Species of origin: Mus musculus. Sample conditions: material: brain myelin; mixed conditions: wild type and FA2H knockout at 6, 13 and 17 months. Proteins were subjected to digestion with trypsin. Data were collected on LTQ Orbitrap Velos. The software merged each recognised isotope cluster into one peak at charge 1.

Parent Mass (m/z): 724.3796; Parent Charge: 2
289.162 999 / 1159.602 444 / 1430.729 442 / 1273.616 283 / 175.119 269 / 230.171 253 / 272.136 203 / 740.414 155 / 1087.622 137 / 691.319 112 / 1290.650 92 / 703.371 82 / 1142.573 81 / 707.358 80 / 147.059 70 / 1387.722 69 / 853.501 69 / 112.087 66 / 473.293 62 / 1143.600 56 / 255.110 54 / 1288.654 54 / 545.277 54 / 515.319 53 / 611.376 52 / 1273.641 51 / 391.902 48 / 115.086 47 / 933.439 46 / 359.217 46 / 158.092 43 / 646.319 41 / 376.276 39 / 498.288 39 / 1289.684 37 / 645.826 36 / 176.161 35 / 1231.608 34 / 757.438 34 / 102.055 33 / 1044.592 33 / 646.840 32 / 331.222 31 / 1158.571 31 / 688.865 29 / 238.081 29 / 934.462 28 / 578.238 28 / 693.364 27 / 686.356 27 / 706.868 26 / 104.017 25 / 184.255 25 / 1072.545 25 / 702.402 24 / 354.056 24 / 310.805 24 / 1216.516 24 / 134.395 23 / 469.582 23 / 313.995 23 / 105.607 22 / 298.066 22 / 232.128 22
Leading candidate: [TMT6plex]-ERLELC[Propionamide]DNR
Confidence: near certain, 99%
Chemical formula: C56[13C]4H103N18[15N]O20S
Calculated mass: 1446.7452 Da
Share of listed intensity explained: 57%
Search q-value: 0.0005
Source protein: Cytochrome b-c1 complex subunit 6, mitochondrial (Uqcrh, P99028)
Position in protein: 46-54
Fragment ions:
- imm E, 102.055
- imm R-NH3, 112.087
- y1-NH3, 158.092
- y1, 175.119
- cleaved tag, 230.171
- y2-NH3, 272.136
- y2, 289.162
- a1, 331.222
- b1, 359.217
- b2-NH3, 498.288
- b2, 515.319
- y8^2+, 545.277
- y4, 578.238
- b3-NH3, 611.376
- y5, 691.319
- b4-NH3, 740.414
- b4, 757.438
- b5-NH3, 853.501
- y7, 933.439
- b7-NH3, 1142.573
- b7, 1159.602
- b8, 1273.641